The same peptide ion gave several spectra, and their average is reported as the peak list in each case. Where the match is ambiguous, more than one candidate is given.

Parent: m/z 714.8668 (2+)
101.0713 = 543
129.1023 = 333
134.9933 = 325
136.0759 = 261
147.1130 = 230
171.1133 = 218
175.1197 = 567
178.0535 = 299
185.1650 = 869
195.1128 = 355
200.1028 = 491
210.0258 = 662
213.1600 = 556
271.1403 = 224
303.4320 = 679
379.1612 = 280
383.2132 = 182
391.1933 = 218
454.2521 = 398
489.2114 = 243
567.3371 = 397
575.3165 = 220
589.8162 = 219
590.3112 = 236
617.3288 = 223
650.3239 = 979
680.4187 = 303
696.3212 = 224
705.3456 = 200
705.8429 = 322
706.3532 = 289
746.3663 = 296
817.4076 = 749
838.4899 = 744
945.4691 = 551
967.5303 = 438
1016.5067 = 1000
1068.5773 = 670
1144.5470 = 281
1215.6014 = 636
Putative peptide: MTQTESAILAHAR (prob. 99%)
Formula: C59H101N19O20S | Share of listed intensity explained: 29% | Cleavages seen: 8 of 12
Peak labels: 101.0713 imm. Q | 175.1197 y1 | 383.2132 y3 | 454.2521 y4 | 567.3371 y5 | 589.8162 y11-H2O++ | 590.3112 y11-NH3++ | 680.4187 y6 | 706.3532 precursor-NH3++ | 838.4899 y8 | 967.5303 y9 | 1068.5773 y10

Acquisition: Origin (species): Escherichia coli. Fragmentation method: HCD.